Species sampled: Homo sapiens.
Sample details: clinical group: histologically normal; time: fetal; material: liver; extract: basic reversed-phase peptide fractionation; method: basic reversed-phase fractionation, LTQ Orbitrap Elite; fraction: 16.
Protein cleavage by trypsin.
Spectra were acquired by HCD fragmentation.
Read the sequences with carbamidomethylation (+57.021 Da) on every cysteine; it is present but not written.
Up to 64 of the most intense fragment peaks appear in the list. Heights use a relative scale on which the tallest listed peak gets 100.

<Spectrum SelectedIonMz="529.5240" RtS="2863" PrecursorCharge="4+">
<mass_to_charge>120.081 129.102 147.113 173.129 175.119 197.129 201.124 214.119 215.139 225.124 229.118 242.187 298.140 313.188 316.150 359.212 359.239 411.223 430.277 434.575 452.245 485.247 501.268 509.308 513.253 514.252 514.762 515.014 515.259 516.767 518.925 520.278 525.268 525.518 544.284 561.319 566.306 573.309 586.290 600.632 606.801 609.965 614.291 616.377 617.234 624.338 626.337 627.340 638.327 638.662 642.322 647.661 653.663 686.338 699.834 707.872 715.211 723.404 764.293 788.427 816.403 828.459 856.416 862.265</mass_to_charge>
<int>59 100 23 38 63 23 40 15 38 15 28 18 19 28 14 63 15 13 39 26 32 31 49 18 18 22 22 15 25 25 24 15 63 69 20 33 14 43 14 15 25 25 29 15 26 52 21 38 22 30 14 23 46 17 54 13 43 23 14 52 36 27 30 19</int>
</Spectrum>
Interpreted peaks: 175.119 -> y1 +R, 359.239 -> y3 +AL, 430.277 -> y4 +A, 561.319 -> y5 +M, 359.212 -> y6 2+ +R, 452.245 -> y8 2+ +AD, 516.767 -> y9 2+ +E, 573.309 -> y10 2+ +L, 434.575 -> y11 3+ +R, 501.268 -> y13 3+ +AE, 544.284 -> y14 3+ +E, 653.663 -> y17 3+ +AQE, 485.247 -> b4, 614.291 -> b5 +E, 606.801 -> b10 2+, 642.322 -> b11 2+ +A, 699.834 -> b12 2+ +D, 518.925 -> b13 3+ +R, 586.290 -> b15 3+ +MA, 609.965 -> b16 3+ +A, 647.661 -> b17 3+ +L, 525.268 -> p-NH3 4+, 525.518 -> p-NH3 4+ isotope
Proposed peptide: RAQEEAERLEADRMAALR
P(correct): 99%
Alternatives: none
Calculated mass: 2114.0651 Da
Error: +0.9 ppm
Intensity explained: 43%
Backbone bonds with an ion: 14 of 17
Source protein: Ezrin (EZR, P15311)
Protein positions: 381-398
Neutral mass: 2114.067 Da